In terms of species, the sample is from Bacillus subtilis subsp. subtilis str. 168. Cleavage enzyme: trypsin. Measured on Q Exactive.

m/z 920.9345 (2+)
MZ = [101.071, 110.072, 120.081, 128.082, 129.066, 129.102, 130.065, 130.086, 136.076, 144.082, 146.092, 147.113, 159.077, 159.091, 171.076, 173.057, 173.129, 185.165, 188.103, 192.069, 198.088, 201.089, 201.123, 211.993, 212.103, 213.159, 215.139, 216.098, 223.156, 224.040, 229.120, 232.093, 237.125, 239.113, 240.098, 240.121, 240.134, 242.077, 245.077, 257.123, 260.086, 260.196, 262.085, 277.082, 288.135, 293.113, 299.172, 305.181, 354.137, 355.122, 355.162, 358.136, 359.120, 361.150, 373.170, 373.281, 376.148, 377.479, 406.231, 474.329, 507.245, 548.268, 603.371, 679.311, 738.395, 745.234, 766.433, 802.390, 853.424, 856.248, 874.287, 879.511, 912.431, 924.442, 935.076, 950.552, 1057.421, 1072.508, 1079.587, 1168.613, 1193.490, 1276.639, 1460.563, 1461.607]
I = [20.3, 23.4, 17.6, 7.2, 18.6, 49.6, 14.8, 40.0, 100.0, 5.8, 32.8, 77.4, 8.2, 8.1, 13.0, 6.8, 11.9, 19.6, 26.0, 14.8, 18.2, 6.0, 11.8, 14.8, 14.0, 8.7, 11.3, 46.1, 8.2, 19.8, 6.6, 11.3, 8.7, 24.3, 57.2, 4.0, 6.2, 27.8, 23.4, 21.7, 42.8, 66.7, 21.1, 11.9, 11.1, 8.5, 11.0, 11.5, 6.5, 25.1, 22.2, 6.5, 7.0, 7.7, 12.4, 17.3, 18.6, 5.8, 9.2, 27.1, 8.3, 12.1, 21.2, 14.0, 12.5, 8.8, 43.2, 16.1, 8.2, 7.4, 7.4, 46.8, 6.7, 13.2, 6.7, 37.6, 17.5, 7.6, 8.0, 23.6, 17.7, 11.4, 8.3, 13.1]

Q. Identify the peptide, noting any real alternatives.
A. QQDENM(+15.99)EALYETIIK (confidence 0.99)

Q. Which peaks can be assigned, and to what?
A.
a1 101.071
y1-18 129.102
y1-17 130.086
imm. Y 136.076
y1 147.113
internal-EA 201.089
internal-TI 215.139
b2-18 239.113
b2-17 240.098
internal-DE 245.077
b2 257.123
y2 260.196
internal-NM(+15.99) 262.085
internal-M(+15.99)E 277.082
internal-YE 293.113
b3-18 354.137
b3-17 355.122
internal-DEN 359.120
y3 373.281
y4 474.329
internal-LYET 507.245
y5 603.371
b6-17 745.234
y6 766.433
b7-17 874.287
y7 879.511
prec-17(2+) 912.431
y8 950.552
b9-18 1057.421
y9 1079.587

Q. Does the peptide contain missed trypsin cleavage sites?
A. The peptide contains none.

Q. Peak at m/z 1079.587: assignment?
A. The ion y9 gives the peak at m/z 1079.587; it corresponds to the last 9 residues (EALYETIIK), charge 1+.